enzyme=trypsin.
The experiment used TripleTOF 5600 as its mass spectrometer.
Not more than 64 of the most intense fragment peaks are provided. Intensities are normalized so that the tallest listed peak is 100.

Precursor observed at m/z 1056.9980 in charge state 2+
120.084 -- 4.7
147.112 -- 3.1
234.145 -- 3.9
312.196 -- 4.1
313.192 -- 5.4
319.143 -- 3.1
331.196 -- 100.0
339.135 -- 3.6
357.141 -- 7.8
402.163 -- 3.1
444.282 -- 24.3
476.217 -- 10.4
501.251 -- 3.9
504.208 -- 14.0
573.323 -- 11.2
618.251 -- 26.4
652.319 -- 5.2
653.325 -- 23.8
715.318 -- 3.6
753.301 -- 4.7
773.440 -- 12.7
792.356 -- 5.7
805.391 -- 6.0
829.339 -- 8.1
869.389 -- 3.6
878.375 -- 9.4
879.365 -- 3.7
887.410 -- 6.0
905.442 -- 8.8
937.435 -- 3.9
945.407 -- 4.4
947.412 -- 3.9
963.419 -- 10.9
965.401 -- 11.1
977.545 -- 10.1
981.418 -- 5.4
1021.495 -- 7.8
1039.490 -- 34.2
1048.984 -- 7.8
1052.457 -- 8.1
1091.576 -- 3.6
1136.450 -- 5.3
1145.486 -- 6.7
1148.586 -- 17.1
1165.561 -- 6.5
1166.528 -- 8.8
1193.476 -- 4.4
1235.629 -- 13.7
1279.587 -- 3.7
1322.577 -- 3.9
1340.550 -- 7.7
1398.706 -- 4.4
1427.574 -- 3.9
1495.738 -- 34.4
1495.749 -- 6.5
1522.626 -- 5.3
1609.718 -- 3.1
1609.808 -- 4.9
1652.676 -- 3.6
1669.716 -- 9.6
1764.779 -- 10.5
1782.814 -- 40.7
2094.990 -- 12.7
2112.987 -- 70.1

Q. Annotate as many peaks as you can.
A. y3 331.196 | precursor 2112.987 | b17 1782.814 | y14 1495.738 | b6 618.251 | y4 444.282 | y11 1148.586 | b5 504.208 | y12 1235.629 | y7 773.440 | y5 573.323 | b9 965.401 | b17-18 1764.779 | a5 476.217 | y9 977.545 | b16 1669.716 | b8 878.375 | b4 357.141 | b13 1340.550 | y15^2 805.391 | y3-18 313.192 | b11 1136.450 | y15 1609.808 | immonium F 120.084 | y13 1398.706 | b12 1193.476 | y2 234.145 | b14 1427.574 | b4-18 339.135 | b7 715.318 | y10 1091.576 | b16-17 1652.676 | y1 147.112 | int(GFN) 319.143

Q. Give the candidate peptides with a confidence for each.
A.
- (pyro)-QSTGFNPYSGNGFSLEIPSK 99%

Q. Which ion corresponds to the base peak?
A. The annotation at m/z 331.196 is y3, which stands for the last 3 residues (PSK), charge 1+.

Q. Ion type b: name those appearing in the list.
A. b4, b5, b6, b7, b8, b9, b11, b12, b13, b14, b16 and b17.

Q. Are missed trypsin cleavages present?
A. No, none.